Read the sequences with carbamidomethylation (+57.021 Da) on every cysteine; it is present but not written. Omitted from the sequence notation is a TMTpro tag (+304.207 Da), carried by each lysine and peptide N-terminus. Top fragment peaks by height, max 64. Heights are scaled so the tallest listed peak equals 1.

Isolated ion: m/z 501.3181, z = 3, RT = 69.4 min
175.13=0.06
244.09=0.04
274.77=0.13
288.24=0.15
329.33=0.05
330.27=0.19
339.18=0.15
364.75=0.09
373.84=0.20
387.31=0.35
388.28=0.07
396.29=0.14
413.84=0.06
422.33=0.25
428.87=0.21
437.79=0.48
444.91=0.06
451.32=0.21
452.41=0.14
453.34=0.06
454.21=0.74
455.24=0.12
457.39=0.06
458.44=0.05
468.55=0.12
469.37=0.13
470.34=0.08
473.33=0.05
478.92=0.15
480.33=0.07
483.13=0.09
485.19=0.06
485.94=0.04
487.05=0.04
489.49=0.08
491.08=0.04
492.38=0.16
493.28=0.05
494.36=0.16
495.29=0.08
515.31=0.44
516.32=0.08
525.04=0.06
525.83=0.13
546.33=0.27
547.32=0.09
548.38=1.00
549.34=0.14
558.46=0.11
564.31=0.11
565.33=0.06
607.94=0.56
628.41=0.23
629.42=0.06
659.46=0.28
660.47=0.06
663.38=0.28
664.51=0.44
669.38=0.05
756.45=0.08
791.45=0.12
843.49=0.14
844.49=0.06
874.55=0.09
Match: AAVISQLQVLR
Chance of being right: 0.99
Alternatives: n/a
Modifications: only the fixed ones
Mass error: +0.8 ppm
Matched intensity: 51%
Bond coverage: 9 of 10
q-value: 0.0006
Measured neutral mass: 1500.932 Da
Residues whose order the peaks leave open: A2-V3
Peak identities:
m/z 175.13: y1
m/z 288.24: y2
m/z 387.31: y3
m/z 515.31: y4
m/z 628.41: y5
m/z 756.45: y6
m/z 843.49: y7
m/z 422.33: y7++
m/z 478.92: y8++
m/z 564.31: y10++
m/z 546.33: b3
m/z 659.46: b4
m/z 373.84: b5++
m/z 874.55: b6
m/z 437.79: b6++
m/z 494.36: b7++
m/z 558.46: b8++
m/z 607.94: b9++
m/z 664.51: b10++
m/z 364.75: b5-H2O++
m/z 428.87: b6-H2O++
m/z 388.28: y3 M+1
m/z 516.32: y4 M+1
m/z 547.32: b3 M+1
m/z 629.42: y5 M+1
m/z 660.47: b4 M+1
m/z 844.49: y7 M+1

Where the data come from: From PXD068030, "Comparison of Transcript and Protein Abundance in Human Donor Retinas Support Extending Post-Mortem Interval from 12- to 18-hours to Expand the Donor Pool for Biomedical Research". The sample was sourced from Homo sapiens. Conditions of this sample: material: retina (macular punch inferior to fovea); mixed in multiplex: post-mortem interval 12 h and 18 h, 7 donors; fraction: high pH fraction 31% acetonitrile. Protein digestion was performed with trypsin. Setup: Orbitrap Eclipse, CID. Fragment m/z values are accurate only to about 0.5.